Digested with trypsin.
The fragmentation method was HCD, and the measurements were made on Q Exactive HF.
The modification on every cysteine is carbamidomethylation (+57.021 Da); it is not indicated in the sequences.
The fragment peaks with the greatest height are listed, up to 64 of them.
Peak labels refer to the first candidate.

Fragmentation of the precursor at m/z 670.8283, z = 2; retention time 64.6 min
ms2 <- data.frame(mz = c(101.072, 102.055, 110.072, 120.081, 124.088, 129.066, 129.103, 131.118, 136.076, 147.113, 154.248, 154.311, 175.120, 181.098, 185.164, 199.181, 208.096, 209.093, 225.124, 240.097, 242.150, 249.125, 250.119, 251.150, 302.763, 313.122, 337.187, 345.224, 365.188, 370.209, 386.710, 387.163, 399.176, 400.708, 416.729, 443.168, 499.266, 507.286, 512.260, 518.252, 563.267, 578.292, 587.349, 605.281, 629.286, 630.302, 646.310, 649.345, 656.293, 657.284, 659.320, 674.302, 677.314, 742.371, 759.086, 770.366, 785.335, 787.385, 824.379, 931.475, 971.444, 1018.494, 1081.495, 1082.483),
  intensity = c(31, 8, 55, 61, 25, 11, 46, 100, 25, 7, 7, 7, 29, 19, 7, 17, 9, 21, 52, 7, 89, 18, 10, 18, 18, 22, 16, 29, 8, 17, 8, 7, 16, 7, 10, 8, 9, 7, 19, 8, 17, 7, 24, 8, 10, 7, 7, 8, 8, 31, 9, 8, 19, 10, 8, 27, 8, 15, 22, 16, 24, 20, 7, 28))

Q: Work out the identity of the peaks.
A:
mz,ion
313.12,y2
563.27,y4
677.31,y5
824.38,y6
971.44,y7
242.15,b2
370.21,b3
249.13,y2-CH4SO
1082.48,y8-NH3
225.12,b2-NH3
499.27,b4-H2O
399.18,internal FNH
512.26,internal FNHI
101.07,imm(Q)
110.07,imm(H)
120.08,imm(F)

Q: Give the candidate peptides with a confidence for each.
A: {"LQQFFNHIM(+15.99)F": "confident, 99%"}

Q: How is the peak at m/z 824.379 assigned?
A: m/z 824.379 is identified as y6, representing the last 6 residues (FNHIMF), charge 1+.

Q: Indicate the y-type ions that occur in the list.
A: y2, y4, y5, y6 and y7.

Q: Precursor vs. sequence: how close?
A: A theoretical m/z of 670.8264 puts the error at +2.8 ppm.